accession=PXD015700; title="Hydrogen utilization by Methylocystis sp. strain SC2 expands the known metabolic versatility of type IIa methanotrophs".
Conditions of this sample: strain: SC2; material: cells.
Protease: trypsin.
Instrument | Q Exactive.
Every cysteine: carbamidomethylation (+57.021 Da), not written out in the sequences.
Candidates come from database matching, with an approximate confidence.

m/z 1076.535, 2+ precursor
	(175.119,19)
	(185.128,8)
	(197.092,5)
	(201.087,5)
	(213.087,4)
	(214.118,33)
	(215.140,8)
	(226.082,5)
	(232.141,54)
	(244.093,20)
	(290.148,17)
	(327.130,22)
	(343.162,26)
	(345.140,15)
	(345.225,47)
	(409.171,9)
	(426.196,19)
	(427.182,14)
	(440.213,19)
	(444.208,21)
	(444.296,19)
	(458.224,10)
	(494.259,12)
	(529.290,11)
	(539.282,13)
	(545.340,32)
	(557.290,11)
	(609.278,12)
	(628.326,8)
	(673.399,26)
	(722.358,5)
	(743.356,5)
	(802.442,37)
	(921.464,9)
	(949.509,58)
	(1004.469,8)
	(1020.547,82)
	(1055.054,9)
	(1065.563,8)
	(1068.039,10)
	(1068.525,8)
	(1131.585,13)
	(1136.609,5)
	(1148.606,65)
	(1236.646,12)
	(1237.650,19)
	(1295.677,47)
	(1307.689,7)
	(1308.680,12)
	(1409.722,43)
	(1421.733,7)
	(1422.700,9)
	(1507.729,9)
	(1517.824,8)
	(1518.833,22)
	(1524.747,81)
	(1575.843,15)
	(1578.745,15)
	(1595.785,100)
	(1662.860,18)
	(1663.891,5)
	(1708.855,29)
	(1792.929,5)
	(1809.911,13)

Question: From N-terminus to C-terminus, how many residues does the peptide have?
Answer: 19 amino acid residues.

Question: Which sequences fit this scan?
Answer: VNETLADNFQAFEQTVLGR (confident, 99%)

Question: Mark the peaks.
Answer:
1595.785,y14
1020.547,y9
1524.747,y13
1148.606,y10
949.509,y8
232.141,y2
1295.677,y11
345.225,y3
1409.722,y12
802.442,y7
214.118,b2
545.340,y5
1708.855,y15
343.162,b3
673.399,y6
327.130,NET-H2O internal
444.208,b4
244.093,NE internal
444.296,y4
426.196,b4-H2O
175.119,y1
345.140,NET internal
1578.745,y14-NH3
427.182,b4-NH3
1809.911,y16
1131.585,y10-NH3
539.282,b5-H2O
557.290,b5
458.224,NETL internal
1507.729,y13-NH3
215.140,TL internal
628.326,b6
1004.469,b9
185.128,LA internal
743.356,b7
197.092,b2-NH3
226.082,NE-H2O internal

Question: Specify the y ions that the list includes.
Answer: y1, y2, y3, y4, y5, y6, y7, y8, y9, y10, y11, y12, y13, y14, y15 and y16.

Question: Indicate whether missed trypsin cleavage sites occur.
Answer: The peptide contains none.